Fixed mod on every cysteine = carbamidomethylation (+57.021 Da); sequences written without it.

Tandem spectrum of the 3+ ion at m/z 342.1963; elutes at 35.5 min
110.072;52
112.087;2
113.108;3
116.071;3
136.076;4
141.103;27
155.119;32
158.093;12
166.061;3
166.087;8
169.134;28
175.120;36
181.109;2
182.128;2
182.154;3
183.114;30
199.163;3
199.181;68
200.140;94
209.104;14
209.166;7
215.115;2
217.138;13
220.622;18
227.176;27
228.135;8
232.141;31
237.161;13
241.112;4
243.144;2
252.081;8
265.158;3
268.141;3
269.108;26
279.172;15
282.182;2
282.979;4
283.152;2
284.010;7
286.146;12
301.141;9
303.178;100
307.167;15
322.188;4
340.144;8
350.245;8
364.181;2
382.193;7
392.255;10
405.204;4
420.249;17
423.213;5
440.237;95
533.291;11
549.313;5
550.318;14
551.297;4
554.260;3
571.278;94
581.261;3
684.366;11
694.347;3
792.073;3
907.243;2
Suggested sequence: NILLMHAGR [99%]
Source protein: Contactin-5 (CNTN5, O94779); Residues: 639-647; Species: Homo sapiens; Neutral mass: 1023.567 Da; Order taken from the database: N1-I2
What each peak is: y1 (175.120), y2 (232.141), y3 (303.178), y4 (440.237), y4^2 (220.622), y5 (571.278), y5^2 (286.146), y6 (684.366), b2 (228.135), y1-NH3 (158.093), y2-NH3 (215.115), y4-NH3 (423.213), a2 (200.140), int. HA-CO (181.109), int. IL-CO (199.181), int. HA (209.104), int. IL (227.176), int. MH-CO (241.112), int. MH (269.108), int. MHA (340.144), int. LMH (382.193), immonium H (110.072), immonium R-NH3 (112.087)

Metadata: This sample is of Homo sapiens origin. The protein sample was treated with trypsin for digestion. Acquired with HCD fragmentation.